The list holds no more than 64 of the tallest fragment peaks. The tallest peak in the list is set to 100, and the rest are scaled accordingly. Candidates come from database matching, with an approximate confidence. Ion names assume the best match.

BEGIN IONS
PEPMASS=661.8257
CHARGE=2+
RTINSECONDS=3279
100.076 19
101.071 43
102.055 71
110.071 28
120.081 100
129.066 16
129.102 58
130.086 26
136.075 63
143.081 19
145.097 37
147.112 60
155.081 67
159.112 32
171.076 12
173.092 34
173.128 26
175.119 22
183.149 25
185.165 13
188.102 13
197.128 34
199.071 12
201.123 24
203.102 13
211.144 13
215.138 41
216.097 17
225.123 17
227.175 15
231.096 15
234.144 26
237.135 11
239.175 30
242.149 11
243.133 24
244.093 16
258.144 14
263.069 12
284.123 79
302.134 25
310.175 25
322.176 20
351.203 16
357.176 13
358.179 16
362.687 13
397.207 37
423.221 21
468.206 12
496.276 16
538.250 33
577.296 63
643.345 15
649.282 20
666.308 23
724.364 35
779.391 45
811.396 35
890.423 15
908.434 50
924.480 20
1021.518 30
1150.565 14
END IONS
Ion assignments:
- imm(F), 120.081
- b_3-H2O+, 284.123
- imm(E), 102.055
- b_2-H2O+, 155.081
- y_1+, 147.112
- y_1-H2O+, 129.102
- y_7+, 908.434
- y_6+, 779.391
- imm(Q), 101.071
- EI-CO internal, 215.138
- b_4-H2O+, 397.207
- a_2+, 145.097
- b_2+, 173.092
- y_4+, 538.250
- y_8+, 1021.518
- y_1-NH3+, 130.086
- b_3+, 302.134
- EI internal, 243.133
- y_5+, 666.308
- y_3+, 423.221
- y_5-NH3+, 649.282
- EI-H2O internal, 225.123
- QD-CO internal, 216.097
- QD internal, 244.093
- TE internal, 231.096
- y_7-H2O+, 890.423
- y_9+, 1150.565
- y_2-H2O+, 258.144
- LQD internal, 357.176
- TE-CO internal, 203.102
- LQ internal, 242.149
Sequence: ATEIELQDFEK
Confidence: 0.99
Mods: none; Monoisotopic mass: 1321.6402 Da; Share of listed intensity explained: 59%; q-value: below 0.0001; Protein match: AAA+ ATPase domain-containing protein (Dmel\CG12010, Q8IRD1); Position in protein: 682-692; Species: Drosophila melanogaster; Order not fixed by the main ion series: A1-T2, F9-E10

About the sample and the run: Species: Drosophila melanogaster. Proteolytic enzyme: trypsin. The peptide ions were fragmented by HCD; the mass spectrometer was Q Exactive.